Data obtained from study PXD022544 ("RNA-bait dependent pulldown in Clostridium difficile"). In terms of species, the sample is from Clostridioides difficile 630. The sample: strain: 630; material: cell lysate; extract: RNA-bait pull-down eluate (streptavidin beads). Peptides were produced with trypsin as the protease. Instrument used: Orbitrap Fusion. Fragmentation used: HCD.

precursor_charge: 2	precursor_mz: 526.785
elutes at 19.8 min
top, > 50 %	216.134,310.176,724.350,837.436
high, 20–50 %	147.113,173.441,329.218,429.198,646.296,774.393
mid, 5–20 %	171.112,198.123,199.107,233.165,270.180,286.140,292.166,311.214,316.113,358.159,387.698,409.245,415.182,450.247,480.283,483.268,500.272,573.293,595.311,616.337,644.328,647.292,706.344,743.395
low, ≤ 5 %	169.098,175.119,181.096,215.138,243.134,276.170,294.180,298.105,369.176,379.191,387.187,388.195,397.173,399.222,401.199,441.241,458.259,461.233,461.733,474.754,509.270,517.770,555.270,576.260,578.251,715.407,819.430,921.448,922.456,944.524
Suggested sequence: SKIEDAVYK
Certainty: 99%
Modifications: none
Monoisotopic mass: 1051.5550 Da
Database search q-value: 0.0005
Species: Clostridioides difficile
Precursor neutral mass: 1051.555 Da
Residues the ladder does not order: none
Marked peaks:
y_1	147.113
int. AV	171.112
b_2-H2O	198.123
b_2-NH3	199.107
int. IE-CO	215.138
b_2	216.134
int. IE	243.134
int. DAV	286.140
y_2-H2O	292.166
int. EDA-H2O	298.105
y_2	310.176
int. EDA	316.113
b_3	329.218
int. IED	358.159
y_3	409.245
int. EDAV	415.182
int. IEDA	429.198
b_4-NH3	441.241
b_4	458.259
y_8-NH3++	474.754
y_4	480.283
y_8++	483.268
b_5-H2O	555.270
b_5	573.293
y_5	595.311
b_6	644.328
y_6-H2O	706.344
y_6	724.350
b_7	743.395
y_7-H2O	819.430
y_7	837.436